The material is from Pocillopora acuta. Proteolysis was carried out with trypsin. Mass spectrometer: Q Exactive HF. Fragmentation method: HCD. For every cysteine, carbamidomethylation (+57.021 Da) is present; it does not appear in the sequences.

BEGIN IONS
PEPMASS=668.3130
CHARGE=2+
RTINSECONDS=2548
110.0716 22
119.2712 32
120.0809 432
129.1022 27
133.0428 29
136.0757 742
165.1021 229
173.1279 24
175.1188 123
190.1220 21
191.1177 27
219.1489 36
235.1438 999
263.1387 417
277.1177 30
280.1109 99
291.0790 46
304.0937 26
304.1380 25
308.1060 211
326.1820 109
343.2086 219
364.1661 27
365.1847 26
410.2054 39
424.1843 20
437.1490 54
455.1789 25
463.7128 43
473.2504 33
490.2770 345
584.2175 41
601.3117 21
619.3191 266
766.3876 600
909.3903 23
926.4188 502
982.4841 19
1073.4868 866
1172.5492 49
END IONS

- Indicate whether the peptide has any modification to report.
  No, nothing to report.

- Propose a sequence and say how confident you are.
  YVFCFEFPAR (confidence 0.99)

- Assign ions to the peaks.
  [(120.0809, "imm F"), (133.0428, "imm C(cam)"), (136.0757, "imm Y"), (175.1188, "y1"), (235.1438, "a2"), (263.1387, "b2"), (277.1177, "internal FE"), (280.1109, "internal FC-28"), (308.1060, "internal FC"), (326.1820, "y3-17"), (343.2086, "y3"), (410.2054, "b3"), (424.1843, "internal FEF"), (437.1490, "internal CFE"), (463.7128, "y7^2"), (473.2504, "y4-17"), (490.2770, "y4"), (584.2175, "internal FCFE"), (601.3117, "y5-18"), (619.3191, "y5"), (766.3876, "y6"), (909.3903, "y7-17"), (926.4188, "y7"), (1073.4868, "y8"), (1172.5492, "y9")]

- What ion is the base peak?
  The annotation at m/z 235.1438 is a2, which stands for the first 2 residues (YV), charge 1+, minus CO.